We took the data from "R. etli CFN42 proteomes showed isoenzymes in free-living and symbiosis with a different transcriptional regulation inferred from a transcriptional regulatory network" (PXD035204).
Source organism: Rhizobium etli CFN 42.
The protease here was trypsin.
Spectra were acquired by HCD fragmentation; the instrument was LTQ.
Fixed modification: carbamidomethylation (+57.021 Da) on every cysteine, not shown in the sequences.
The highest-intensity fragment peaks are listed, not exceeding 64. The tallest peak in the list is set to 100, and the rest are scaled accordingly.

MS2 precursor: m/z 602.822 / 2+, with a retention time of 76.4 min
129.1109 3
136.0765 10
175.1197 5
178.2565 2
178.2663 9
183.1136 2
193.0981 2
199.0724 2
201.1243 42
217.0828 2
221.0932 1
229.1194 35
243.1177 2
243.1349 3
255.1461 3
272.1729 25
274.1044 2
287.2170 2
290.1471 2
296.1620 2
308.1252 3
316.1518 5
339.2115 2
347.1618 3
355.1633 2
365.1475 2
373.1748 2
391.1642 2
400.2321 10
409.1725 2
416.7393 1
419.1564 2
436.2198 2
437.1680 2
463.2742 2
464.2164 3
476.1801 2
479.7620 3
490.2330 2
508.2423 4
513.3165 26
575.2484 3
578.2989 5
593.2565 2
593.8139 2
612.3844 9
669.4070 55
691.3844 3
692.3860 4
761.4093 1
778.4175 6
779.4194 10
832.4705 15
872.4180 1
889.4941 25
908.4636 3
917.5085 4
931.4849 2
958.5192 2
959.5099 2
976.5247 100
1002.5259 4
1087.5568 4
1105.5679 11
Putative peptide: VESGYGVLQPR
Certainty: 0.99
Alternative assignments: nothing close
Elemental formula: C53H85N15O17; Matched intensity: 81%; Bonds covered: 10 of 10; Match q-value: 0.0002; Protein match: Beta-1,2-glucan production associated transmembrane protein (ndvB, Q2K345); Order not shown by the fragments: none
Fragment assignments:
129.1109 3 (unassigned)
136.0765 10 (imm(Y))
175.1197 5 (y1)
178.2565 2 (unassigned)
178.2663 9 (unassigned)
183.1136 2 (unassigned)
193.0981 2 (int GY-CO)
199.0724 2 (int ES-H2O)
201.1243 42 (a2)
217.0828 2 (int ES)
221.0932 1 (int GY)
229.1194 35 (b2)
243.1177 2 (unassigned)
243.1349 3 (unassigned)
255.1461 3 (y2-NH3)
272.1729 25 (y2)
274.1044 2 (int ESG)
287.2170 2 (unassigned)
290.1471 2 (unassigned)
296.1620 2 (unassigned)
308.1252 3 (int SGY)
316.1518 5 (b3)
339.2115 2 (unassigned)
347.1618 3 (unassigned)
355.1633 2 (b4-H2O)
365.1475 2 (int SGYG)
373.1748 2 (b4)
391.1642 2 (unassigned)
400.2321 10 (y3)
409.1725 2 (unassigned)
416.7393 1 (y7²⁺)
419.1564 2 (unassigned)
436.2198 2 (unassigned)
437.1680 2 (int ESGY)
463.2742 2 (unassigned)
464.2164 3 (unassigned)
476.1801 2 (unassigned)
479.7620 3 (y9-H2O²⁺)
490.2330 2 (unassigned)
508.2423 4 (unassigned)
513.3165 26 (y4)
575.2484 3 (b6-H2O)
578.2989 5 (unassigned)
593.2565 2 (b6)
593.8139 2 (prec-H2O²⁺)
612.3844 9 (y5)
669.4070 55 (y6)
691.3844 3 (unassigned)
692.3860 4 (unassigned)
761.4093 1 (unassigned)
778.4175 6 (unassigned)
779.4194 10 (unassigned)
832.4705 15 (y7)
872.4180 1 (unassigned)
889.4941 25 (y8)
908.4636 3 (unassigned)
917.5085 4 (unassigned)
931.4849 2 (unassigned)
958.5192 2 (y9-H2O)
959.5099 2 (unassigned)
976.5247 100 (y9)
1002.5259 4 (unassigned)
1087.5568 4 (y10-H2O)
1105.5679 11 (y10)